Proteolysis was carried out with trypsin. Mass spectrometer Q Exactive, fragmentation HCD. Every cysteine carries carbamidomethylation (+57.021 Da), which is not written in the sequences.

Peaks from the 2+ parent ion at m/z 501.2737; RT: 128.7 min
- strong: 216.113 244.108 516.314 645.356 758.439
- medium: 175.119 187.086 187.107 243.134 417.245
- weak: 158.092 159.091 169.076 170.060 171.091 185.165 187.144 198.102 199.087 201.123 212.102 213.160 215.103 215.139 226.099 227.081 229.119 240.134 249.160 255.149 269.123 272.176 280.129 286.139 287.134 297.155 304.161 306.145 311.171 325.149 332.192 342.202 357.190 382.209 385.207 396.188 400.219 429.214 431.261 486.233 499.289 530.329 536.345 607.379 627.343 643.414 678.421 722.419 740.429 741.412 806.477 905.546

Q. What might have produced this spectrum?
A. GWLEVLER (prob. 99%)

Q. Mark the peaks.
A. 175.119 (y1); 304.161 (y2); 417.245 (y3); 516.314 (y4); 645.356 (y5); 758.439 (y6); 244.108 (b2); 357.190 (b3); 486.233 (b4); 158.092 (y1-NH3); 287.134 (y2-NH3); 400.219 (y3-NH3); 499.289 (y4-NH3); 627.343 (y5-H2O); 740.429 (y6-H2O); 741.412 (y6-NH3); 226.099 (b2-H2O); 216.113 (a2); 185.165 (int(VL-CO)); 201.123 (int(EV-CO)); 213.160 (int(VL)); 215.139 (int(LE-CO)); 229.119 (int(EV)); 243.134 (int(LE)); 342.202 (int(LEV)); 429.214 (int(WLE)); 159.091 (W immonium)
Further peaks fit a co-eluting peptide: DVAVPNVYIVVGQK (3+, m/z 500.95): 215.103 (b2); 286.139 (b3); 332.192 (y3); 385.207 (b4); 431.261 (y4); 530.329 (y5); 643.414 (y6); 806.477 (y7); 905.546 (y8)